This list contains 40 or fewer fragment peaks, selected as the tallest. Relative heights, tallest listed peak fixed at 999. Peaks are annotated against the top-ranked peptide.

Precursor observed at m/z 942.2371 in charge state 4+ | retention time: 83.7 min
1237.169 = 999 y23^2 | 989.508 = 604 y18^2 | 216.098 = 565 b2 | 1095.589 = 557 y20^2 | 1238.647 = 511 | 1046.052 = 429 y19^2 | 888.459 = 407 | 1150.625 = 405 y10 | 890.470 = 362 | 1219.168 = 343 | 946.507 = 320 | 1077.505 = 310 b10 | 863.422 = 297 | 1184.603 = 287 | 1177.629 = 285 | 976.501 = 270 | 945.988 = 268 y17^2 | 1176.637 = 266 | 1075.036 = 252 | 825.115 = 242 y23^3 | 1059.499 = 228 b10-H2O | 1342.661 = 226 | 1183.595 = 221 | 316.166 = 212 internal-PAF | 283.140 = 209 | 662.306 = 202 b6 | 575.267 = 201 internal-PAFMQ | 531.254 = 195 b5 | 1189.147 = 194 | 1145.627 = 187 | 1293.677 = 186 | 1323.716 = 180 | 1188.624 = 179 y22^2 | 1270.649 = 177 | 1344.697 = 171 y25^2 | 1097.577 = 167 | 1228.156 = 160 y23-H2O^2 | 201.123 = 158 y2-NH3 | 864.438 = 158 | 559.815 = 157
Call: SQPAFMQSSLSQPSVVLSGTAIHNFPTVQHQELAK with an M+1 precursor
Confidence: high, 90%
Chemical formula: C166H262N46O52S; Theoretical neutral mass: 3763.8992 Da; Backbone bonds with an ion: 11 of 34; Protein: Protein PRRC2C (PRRC2C, Q9Y520); Location: 2469-2503

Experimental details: Species: Homo sapiens. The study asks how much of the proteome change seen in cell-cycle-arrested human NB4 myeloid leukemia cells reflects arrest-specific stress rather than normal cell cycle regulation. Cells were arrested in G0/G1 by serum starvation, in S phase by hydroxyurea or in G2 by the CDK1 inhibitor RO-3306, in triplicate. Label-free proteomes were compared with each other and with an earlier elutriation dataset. Digested with trypsin. Fragmentation | HCD.